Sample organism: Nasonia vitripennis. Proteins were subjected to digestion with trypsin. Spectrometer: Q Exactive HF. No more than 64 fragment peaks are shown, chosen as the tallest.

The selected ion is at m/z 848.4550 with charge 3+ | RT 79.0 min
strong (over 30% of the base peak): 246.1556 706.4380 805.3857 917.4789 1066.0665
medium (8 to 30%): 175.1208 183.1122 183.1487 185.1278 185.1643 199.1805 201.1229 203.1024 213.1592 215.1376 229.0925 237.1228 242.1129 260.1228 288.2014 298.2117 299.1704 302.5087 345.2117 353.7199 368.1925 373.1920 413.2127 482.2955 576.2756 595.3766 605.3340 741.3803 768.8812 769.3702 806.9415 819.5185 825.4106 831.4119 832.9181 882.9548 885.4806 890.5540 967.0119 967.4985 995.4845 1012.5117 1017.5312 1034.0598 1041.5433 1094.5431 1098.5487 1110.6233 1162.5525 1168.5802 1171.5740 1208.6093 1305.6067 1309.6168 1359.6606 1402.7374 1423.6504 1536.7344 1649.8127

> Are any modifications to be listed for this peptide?
Yes, this peptide has oxidation on M20.

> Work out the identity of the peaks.
y1 +R at 175.1208 | y2 +A at 246.1556 | y7 at 805.3857 | y10 +DNK at 1162.5525 | y11 +F at 1309.6168 | y12 +N at 1423.6504 | y13 +I at 1536.7344 | y13++ at 768.8812 | y14 +L at 1649.8127 | y14++ at 825.4106 | y16++ +AL at 917.4789 | y17++ +V at 967.0119 | y18++ +T at 1017.5312 | y19++ +P at 1066.0665 | b2 +LA at 185.1278 | b3 +N at 299.1704 | b4 +N at 413.2127 | y10-CH4SO at 1098.5487 | y12-CH4SO at 1359.6606 | y16-CH4SO++ at 885.4806 | y19-CH4SO++ at 1034.0598 | y21-NH3++ at 1171.5740 | int(ALL) at 298.2117 | int(PTVAL) at 482.2955 | int(PTVALL) at 595.3766

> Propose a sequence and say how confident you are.
LANNPTVALLINFDNKPVTM[Oxidation]DAR
Estimated confidence: 90%

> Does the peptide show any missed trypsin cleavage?
Zero.

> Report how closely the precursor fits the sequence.
The theoretical m/z is 848.4477, which gives an error of +8.6 ppm.

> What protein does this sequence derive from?
alpha-glucosidase (A0A7M6URF2), residues 519 to 541.